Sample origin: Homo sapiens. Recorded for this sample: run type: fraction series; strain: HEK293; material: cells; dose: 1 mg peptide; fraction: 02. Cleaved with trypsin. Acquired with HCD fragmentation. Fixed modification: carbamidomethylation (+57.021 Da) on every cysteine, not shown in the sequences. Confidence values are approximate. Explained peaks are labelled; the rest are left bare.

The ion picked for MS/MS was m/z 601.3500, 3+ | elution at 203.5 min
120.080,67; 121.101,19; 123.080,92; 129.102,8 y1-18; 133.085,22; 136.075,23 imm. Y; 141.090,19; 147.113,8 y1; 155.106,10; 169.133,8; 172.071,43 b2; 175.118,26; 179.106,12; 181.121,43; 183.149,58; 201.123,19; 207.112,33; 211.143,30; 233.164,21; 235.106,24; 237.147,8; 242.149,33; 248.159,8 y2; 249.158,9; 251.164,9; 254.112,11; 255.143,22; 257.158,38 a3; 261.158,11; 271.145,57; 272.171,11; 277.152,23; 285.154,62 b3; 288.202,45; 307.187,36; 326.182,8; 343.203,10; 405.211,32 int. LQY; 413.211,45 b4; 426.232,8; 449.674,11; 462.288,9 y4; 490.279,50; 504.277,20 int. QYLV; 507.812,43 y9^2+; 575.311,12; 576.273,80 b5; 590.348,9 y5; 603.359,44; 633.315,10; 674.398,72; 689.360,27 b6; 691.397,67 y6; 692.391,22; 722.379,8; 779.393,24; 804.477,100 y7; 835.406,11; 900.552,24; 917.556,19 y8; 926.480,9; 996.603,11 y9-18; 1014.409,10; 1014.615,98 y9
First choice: [Carbamyl]-GALQYLVPILTQTLTK
Certainty: secure
Modifications: carbamylation on the N-terminus
Formula: C83H140N20O24
Calculated mass: 1801.0349 Da
Explained intensity: 40%
Backbone bonds with an ion: 13 of 15
Neutral mass: 1801.028 Da